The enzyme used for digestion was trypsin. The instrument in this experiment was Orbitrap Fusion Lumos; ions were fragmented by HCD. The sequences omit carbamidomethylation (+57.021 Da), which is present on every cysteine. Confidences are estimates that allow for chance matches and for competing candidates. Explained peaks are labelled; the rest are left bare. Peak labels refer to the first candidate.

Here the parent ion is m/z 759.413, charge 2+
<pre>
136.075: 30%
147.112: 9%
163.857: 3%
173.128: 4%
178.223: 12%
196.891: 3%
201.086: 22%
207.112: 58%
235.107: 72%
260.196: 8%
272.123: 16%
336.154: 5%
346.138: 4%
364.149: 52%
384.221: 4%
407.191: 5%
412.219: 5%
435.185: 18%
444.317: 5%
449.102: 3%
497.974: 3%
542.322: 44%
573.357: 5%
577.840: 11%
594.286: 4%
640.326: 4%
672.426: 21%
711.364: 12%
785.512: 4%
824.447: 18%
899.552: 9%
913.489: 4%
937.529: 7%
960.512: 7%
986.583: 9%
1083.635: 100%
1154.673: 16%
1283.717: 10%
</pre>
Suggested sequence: no confident match
Measured neutral mass: 1516.811 Da